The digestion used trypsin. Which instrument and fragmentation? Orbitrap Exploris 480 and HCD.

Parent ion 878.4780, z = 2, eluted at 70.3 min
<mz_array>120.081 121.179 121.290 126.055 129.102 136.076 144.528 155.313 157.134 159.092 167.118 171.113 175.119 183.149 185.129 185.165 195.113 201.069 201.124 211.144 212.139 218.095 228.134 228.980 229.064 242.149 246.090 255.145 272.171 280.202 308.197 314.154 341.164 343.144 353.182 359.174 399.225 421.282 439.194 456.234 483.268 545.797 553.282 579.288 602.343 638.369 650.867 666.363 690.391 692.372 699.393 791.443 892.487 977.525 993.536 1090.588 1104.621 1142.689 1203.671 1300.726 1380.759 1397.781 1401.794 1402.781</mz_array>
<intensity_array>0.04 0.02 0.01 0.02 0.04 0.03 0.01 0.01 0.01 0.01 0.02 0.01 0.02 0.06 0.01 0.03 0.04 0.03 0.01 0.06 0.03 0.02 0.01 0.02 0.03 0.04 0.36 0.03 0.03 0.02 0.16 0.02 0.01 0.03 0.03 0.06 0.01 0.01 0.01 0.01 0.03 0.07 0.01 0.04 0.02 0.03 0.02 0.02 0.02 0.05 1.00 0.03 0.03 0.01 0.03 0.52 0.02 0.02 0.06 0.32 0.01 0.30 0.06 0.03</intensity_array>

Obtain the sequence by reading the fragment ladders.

The precursor ion at m/z 878.4780 carries charge 2+, so its neutral mass is 1754.941 Da.

y ions in order from the C-terminus, measured from water plus a proton (19.018):
y1 175.119: +156.101 = R
y2 272.171: +97.052 = P
y? 579.288: +307.117 = a gap that could be C(+57.02) + F
y? 692.372: +113.084 = L/I
y? 791.443: +99.071 = V
y? 892.487: +101.044 = T
y? 993.536: +101.049 = T
y? 1090.588: +97.052 = P
y? 1203.671: +113.083 = L/I
y? 1300.726: +97.055 = P
y? 1397.781: +97.055 = P
MH+ exceeds the last y ion by 358.17, corresponding to a stretch that the mass alone does not identify

Beginning at a proton (1.007), read the b ions from the N-terminus:
b2 246.090: +245.083 = a gap that could be M + N
b3 359.174: +113.084 = L/I
b5 553.282: +194.108 = perhaps P + P
b6 666.363: +113.081 = L/I

The steps fix [gap 245.083]LPPLPTTVL[gap 307.117]PR, where a mass stands for residues that they leave open. Leu and Ile weigh the same, so both are written L.

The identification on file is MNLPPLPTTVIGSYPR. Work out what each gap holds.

The gap of 245.083 is MN, calculated 245.083.
The gap of 307.117 is GSY, calculated 307.117.
Its calculated mass is 1754.939 Da, and the precursor gives 1754.941.

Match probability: 99%
What each peak is:
136.076  immonium Y
167.118  int PP-CO
171.113  int IG
175.119  y(1)+
183.149  int LP-CO
195.113  int PP
201.124  int TV
211.144  int LP
218.095  a(2)+
228.134  int NL
229.064  b(2)-NH3+
246.090  b(2)+
255.145  y(2)-NH3+
272.171  y(2)+
308.197  int LPP
341.164  b(3)-H2O+
359.174  b(3)+
399.225  int PTTV
421.282  int LPPL
545.797  y(10)++
553.282  b(5)+
579.288  y(5)+
602.343  y(11)++
638.369  a(6)+
650.867  y(12)++
666.363  b(6)+
690.391  y(13)-H2O++
692.372  y(6)+
699.393  y(13)++
791.443  y(7)+
892.487  y(8)+
993.536  y(9)+
1090.588  y(10)+
1203.671  y(11)+
1300.726  y(12)+
1380.759  y(13)-NH3+
1397.781  y(13)+